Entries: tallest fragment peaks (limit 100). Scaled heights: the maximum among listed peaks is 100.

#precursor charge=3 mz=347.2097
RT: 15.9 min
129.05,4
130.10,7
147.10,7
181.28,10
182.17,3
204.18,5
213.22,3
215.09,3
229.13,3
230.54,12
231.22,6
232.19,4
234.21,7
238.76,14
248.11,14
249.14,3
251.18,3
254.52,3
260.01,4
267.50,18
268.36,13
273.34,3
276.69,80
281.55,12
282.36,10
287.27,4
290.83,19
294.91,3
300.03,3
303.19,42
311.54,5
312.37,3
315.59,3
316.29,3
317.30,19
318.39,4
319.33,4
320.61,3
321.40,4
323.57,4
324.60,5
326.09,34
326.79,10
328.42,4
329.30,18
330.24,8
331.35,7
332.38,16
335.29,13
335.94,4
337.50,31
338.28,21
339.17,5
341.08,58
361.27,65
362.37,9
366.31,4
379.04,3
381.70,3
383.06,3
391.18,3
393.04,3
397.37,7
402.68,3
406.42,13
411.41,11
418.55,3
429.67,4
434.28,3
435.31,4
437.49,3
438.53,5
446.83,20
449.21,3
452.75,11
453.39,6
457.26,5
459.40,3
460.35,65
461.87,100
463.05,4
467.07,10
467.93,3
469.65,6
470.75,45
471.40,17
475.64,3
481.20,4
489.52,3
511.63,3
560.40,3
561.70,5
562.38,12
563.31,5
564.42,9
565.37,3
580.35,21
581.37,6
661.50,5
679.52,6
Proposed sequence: VEHTIVITK
Confidence in the match: confident, 99%
Molecular formula: C47H82N12O14
Cleavages seen: 8 of 8
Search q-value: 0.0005
Protein's organism: Bacillus subtilis
Specificity: one end was not made by the enzyme
Order not shown by the fragments: none
Peaks accounted for: y3 (361.27); y4 (460.35); y8^2 (470.75); y6^2 (337.50); b5 (580.35); b5^2 (290.83); y2 (248.11); y7^2 (406.42); y4^2 (230.54); y3^2 (181.28); b4 (467.07); y3+i (362.37); y1 (147.10); b5+i (581.37); b2 (229.13); b4+i (467.93)

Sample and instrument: The sample under study is from Bacillus subtilis subsp. subtilis str. 168. The sample: strain: 168 trp+; material: cells (intracellular proteins); extract: Lys-C digest; method: LTQ Orbitrap Elite, CID. Fragment ions were generated by CID. Fragment tolerance: 0.5 m/z.